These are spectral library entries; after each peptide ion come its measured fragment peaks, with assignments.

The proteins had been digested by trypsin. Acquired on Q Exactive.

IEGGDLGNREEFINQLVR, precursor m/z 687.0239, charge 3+
120.081|113 F immonium
129.102|88
136.076|70
158.092|41 y1-NH3+
170.118|33
175.119|349 y1+
183.113|52
185.165|42 int. LV-CO
197.129|69
201.123|56 int. DL-CO
213.159|39 int. LV
215.139|882 a2+
228.135|67 int. IN
229.117|66 int. DL
230.077|89 int. GGD
243.108|74 int. NQ
243.134|370 b2+
257.160|67 y2-NH3+
258.142|30
269.123|40
274.188|65 y2+
286.147|38
300.154|38 b3+
315.166|30
341.109|73
343.161|44 int. GGDL
345.103|30
356.190|45 int. INQ
359.121|32 int. EGGD
370.245|32 y3-NH3+
387.271|67 y3+
399.235|42
418.266|41
515.332|57 y4+
517.335|32
522.267|114
612.350|48 y5-NH3+
629.374|199 y5+
670.328|32
685.332|118
699.346|31
706.427|56
737.891|159 y12++
742.460|95 y6+
785.925|60 y13-NH3++
794.434|774 y13++
802.470|71
814.374|84
821.451|91
851.947|51 y14++
880.456|68 y15++
889.524|146 y7+
900.453|100 y16-NH3++
908.969|999 y16++
927.455|107
928.418|79
964.486|135 y17-H2O++
964.983|179 y17-NH3++
973.492|442 y17++
1018.556|132
1075.480|37
1147.611|94 y9+
1188.553|36
1457.753|33 y12-NH3+
Confidence: 99%

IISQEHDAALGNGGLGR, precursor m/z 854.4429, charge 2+
120.081|109
129.102|998
130.086|87
136.076|228
147.077|69
147.112|104
156.077|75
158.093|82 y1-NH3+
175.120|296 y1+
185.092|91
199.072|75
199.108|120
199.180|662 a2+
200.140|124
201.123|123 int. IS
213.087|91
216.098|427 int. SQ
218.149|89
221.104|102
225.098|75 int. HD-CO
226.119|273
227.102|147
227.176|460 b2+
232.141|129 y2+
240.135|111
243.109|93
249.097|75 int. EH-H2O
252.109|119
253.093|223 int. HD
258.108|132 int. QE
267.109|153 int. EH
297.156|49
345.140|189 int. SQE
364.125|71 int. EHD-H2O
382.136|98 int. EHD
395.169|92 int. QEH
459.273|162 y5+
482.198|78 int. SQEH
569.293|223 y12++
573.309|113 y6+
597.226|201
630.333|749 y7+
668.265|93
680.373|81 a6+
688.838|78 y14-H2O++
689.330|97 y14-NH3++
708.364|98 b6+
732.849|84 y15-NH3++
739.309|124
741.358|298 y15++
743.418|524 y8+
797.895|87 y16++
814.454|563 y9+
823.396|261 b7+
852.388|91
885.491|999 y10+
894.428|131 b8+
965.469|137 b9+
1000.518|866 y11+
1137.576|579 y12+
1243.648|82
1248.592|91
1266.616|258 y13+
1481.704|222 y15+
Confidence: 99%

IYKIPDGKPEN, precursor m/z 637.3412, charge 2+
120.081|18
129.102|999
136.076|190 Y immonium
143.118|36
147.113|16
159.077|20
171.149|14
175.119|41
183.149|14
185.092|27
186.124|160
187.072|35
197.165|50
199.107|52
213.087|95
214.191|21
224.177|27
226.119|18
226.155|21
227.102|149
240.134|21
242.186|35
244.093|28 y2-H2O+
245.075|18 y2-NH3+
249.160|225 a2+
258.107|28
262.105|24 y2+
270.108|97 int. PDG
270.181|33
277.154|75 b2+
283.140|55
292.165|162
301.152|41 int. DGK
311.135|81
341.144|18 y3-H2O+
342.128|27 y3-NH3+
359.156|306 y3+
378.681|23 y7++
380.193|137
387.239|28 b3-H2O+
398.203|326 int. PDGK
405.250|91 b3+
433.245|44
490.337|17 a4+
500.324|65 b4-H2O+
511.288|78
512.298|17
518.334|217 b4+
527.244|15 y5-NH3+
544.273|107 y5+
613.323|15
624.300|56 int. PDGKPE
642.293|20
659.299|24 y6+
738.340|16 y7-H2O+
739.326|74 y7-NH3+
756.352|275 y7+
804.415|15
852.400|15 y8-NH3+
869.440|42 y8+
967.478|14
968.491|19
997.535|21 y9+
1105.549|17
Confidence: 99%

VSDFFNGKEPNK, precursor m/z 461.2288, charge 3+
120.081|999 F immonium
129.066|27
129.102|408 y1-H2O+
130.086|77 y1-NH3+
136.076|278
141.102|32
147.113|92 y1+
149.045|39
157.061|52
157.133|26
159.113|95 a2+
167.055|98
173.128|26
175.071|37
175.119|79
183.113|96
186.124|57
187.072|28
187.108|62 b2+
197.128|61
201.124|97
203.067|80
207.113|58
209.093|28
212.103|78
215.139|32
217.097|27
225.042|34
226.118|82
229.118|59
230.115|29
235.107|210
240.135|35
244.128|42 y4++
261.156|67 y2+
262.119|33
263.102|62
265.117|43
267.149|91
283.138|40
300.166|28 int. NGK
340.199|45 y3-H2O+
341.017|53
341.181|54 y3-NH3+
342.180|29
350.134|100 int. SDF
358.208|290 y3+
359.028|887
412.189|29
429.089|151
429.209|107 int. NGKE
469.241|81 y4-H2O+
475.226|41
487.251|38 y4+
546.267|79
576.279|73
672.368|94 y6+
693.330|103
769.377|48 y7-NH3+
786.411|116 y7+
791.333|26
808.356|63
916.457|27 y8-NH3+
933.480|42 y8+
Confidence: 99%

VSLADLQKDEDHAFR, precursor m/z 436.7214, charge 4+
120.081|281 F immonium
128.107|53
129.102|352
131.118|53
136.076|44
141.066|40
141.102|36
143.118|37
155.118|40
156.077|36
157.134|91 int. LA-CO
158.092|40 y1-NH3+
159.077|59 int. AD-CO
159.113|133 a2+
173.128|999 int. SL-CO
175.119|225 y1+
183.113|70 int. SL-H2O
185.129|36 int. LA
187.071|55 int. AD
187.107|72 b2+
199.180|59
200.139|67
201.123|489 int. SL
209.140|53
215.140|58
218.563|39
225.124|33
226.119|37
229.118|71 int. DL
237.135|51
239.149|74
240.133|100
242.150|85 int. LQ
244.130|49 int. KD
249.098|38
254.151|35
265.645|69 y4++
267.109|53
300.155|123 int. LAD
301.128|44
322.187|108 y2+
345.225|71
355.162|33
380.193|50
393.224|190 y3+
445.195|43 y7++
474.265|56
509.240|98 y8++
529.347|50
530.283|480 y4+
564.265|72 y9-H2O++
564.759|177 y9-NH3++
629.809|40 y10++
644.374|78
645.300|97
646.313|35
678.356|44
687.331|58 y11++
722.841|55 y12++
756.342|39 y6-H2O+
774.353|158 y6+
889.379|314 y7+
1017.474|217 y8+
1128.516|36 y9-NH3+
Confidence: 99%